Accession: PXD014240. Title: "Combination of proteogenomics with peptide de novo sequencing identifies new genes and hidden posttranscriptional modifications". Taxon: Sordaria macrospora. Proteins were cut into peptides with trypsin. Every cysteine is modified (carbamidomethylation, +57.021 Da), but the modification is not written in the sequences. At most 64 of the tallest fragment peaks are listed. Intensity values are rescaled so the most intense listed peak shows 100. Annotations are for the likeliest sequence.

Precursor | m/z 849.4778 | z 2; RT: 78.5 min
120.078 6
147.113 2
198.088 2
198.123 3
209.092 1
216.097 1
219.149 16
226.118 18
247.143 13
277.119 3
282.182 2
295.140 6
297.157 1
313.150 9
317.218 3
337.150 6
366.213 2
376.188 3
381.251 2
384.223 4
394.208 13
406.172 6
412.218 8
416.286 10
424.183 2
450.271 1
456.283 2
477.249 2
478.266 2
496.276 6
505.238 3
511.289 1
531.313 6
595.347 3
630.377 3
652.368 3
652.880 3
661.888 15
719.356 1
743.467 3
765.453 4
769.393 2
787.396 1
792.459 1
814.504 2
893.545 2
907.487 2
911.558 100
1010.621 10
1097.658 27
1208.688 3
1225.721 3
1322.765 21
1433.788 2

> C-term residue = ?
Lysine (K).

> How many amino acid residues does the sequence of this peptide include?
A total of 16 residues.

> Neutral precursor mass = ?
1696.941 Da, calculated as (m/z − 1.00728) × 2.

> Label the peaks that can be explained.
y9 = 911.558, y11 = 1097.658, y13 = 1322.765, int. PQ = 226.118, a2 = 219.149, y13^2+ = 661.888, b2 = 247.143, y10 = 1010.621, y4 = 416.286, int. PQS = 313.150, int. PQSV = 412.218, y5 = 531.313, int. PALVD = 496.276, int. PQS-H2O = 295.140, imm F = 120.078, y6 = 630.377, y7 = 743.467, int. FE = 277.119, int. PALVDV = 595.347, y3 = 317.218, y13-H2O^2+ = 652.880, int. PQ-CO = 198.123, y12 = 1225.721, b3 = 376.188, y12-NH3 = 1208.688, y9-H2O = 893.545, y8 = 814.504, y9^2+ = 456.283, int. VPAL = 381.251, y14-H2O = 1433.788, int. PAL = 282.182, int. QS-H2O = 198.088, b7-H2O = 769.393, y1 = 147.113, b7 = 787.396, int. QS = 216.097

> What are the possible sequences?
* VFEPQSVPALVDVGLK 99%

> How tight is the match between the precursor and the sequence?
The deviation from the calculated m/z of 849.4773 is +0.6 ppm.

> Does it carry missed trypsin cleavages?
Missed cleavages: none.